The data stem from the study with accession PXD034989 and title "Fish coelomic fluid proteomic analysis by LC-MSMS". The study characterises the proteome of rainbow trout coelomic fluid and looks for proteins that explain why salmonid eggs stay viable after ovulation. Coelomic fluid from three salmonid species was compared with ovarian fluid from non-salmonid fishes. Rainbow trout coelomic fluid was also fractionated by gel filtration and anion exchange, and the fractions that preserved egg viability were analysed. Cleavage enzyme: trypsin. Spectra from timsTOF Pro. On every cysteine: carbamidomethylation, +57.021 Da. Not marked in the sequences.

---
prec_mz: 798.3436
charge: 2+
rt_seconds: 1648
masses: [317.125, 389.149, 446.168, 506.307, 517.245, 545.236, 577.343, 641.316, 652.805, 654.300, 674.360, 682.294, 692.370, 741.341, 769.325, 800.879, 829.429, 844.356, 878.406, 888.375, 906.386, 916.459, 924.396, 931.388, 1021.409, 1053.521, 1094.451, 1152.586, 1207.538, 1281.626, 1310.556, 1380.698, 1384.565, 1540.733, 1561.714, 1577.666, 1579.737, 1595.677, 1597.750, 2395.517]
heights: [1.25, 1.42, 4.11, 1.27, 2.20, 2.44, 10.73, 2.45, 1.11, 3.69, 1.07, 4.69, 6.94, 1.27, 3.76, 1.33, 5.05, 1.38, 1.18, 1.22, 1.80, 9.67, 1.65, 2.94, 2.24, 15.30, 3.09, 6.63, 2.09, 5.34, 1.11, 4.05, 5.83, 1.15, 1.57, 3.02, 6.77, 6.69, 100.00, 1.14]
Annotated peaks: 1595.68: precursor, 1094.45: y(9), 931.39: y(8), 1207.54: y(10), 389.15: b(3), 844.36: y(7)
Proposed peptide: ECVLYSHVCDGEK, 0.90
PTMs: only the fixed ones
Calculated monoisotopic mass: 1594.6756 Da
Precursor mass error: -1.8 ppm
Explained intensity: 7%
Backbone bonds with an ion: 4 of 12